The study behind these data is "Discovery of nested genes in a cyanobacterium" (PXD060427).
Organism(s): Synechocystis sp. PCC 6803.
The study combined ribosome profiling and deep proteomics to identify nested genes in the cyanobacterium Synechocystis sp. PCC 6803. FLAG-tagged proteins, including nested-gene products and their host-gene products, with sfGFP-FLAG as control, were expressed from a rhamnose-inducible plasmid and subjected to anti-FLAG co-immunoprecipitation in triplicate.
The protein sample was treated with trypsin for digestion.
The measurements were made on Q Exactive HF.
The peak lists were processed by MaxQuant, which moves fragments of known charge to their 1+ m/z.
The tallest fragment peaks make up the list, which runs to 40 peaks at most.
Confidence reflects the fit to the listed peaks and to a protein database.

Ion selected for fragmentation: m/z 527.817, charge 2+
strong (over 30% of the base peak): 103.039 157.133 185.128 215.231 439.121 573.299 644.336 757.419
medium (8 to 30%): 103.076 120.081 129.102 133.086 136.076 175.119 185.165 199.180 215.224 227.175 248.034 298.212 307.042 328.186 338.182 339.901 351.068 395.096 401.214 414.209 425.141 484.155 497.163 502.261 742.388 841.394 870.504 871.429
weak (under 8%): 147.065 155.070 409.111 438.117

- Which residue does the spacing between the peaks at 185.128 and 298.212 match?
  The difference is 113.084, which corresponds to leucine or isoleucine (L/I), residue mass 113.084.

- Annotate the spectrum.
  157.133 a2 | 175.119 y1 | 185.128 b2 | 199.180 int(LI-CO) | 227.175 int(LI) | 298.212 b3 | 401.214 y3 | 502.261 y4 | 573.299 y5 | 644.336 y6 | 757.419 y7 | 870.504 y8

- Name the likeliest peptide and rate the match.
  1) ALILAATPER | very high, 99%

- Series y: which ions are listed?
  y1, y3, y4, y5, y6, y7 and y8.